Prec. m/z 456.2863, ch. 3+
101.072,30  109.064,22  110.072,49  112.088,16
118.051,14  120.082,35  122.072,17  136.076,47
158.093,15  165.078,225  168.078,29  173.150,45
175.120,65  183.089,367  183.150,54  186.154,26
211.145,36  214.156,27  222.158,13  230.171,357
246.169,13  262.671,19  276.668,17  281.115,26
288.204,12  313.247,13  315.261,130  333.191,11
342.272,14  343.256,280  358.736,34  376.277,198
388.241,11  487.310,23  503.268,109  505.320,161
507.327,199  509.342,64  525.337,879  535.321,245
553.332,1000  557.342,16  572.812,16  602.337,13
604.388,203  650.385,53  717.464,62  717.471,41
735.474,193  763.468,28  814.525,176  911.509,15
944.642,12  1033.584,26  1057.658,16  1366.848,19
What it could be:
- [TMT6plex]-HSVPIVEK[TMT6plex] [0.99]
Molecular formula: C57[13C]8H109N13[15N]2O16
Calculated monoisotopic mass: 1365.8386 Da
Precursor mass error: -1.1 ppm
Matched intensity: 64%
Bonds covered: 5 of 7
Protein: LysR family transcriptional regulator (BJN34_09295, A0A1U9UN24)
Protein positions: 58-65
Species: Cupriavidus necator
Order not shown by the fragments: H1-V3
Marked peaks:
  110.072 imm. H
  183.150 internal-PI-CO
  211.145 internal-PI
  230.171 intact tag
  376.277 y1
  487.310 y2-H2O
  505.320 y2
  525.337 a3
  535.321 b3-H2O
  553.332 b3
  604.388 y3
  650.385 b4
  717.471 y4
  735.474 a5
  763.468 b5
  814.525 y5
  1366.848 precursor

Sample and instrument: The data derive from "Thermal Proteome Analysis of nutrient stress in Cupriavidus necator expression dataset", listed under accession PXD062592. Taxon: Cupriavidus necator H16. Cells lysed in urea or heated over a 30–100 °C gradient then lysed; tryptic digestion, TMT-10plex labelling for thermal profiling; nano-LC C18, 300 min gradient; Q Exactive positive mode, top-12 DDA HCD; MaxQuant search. Sample conditions: strain: H16; material: cells. Enzyme used for proteolysis: trypsin. Source instrument: Q Exactive. Fragment peaks have been charge-reduced to 1+ wherever their charge could be determined.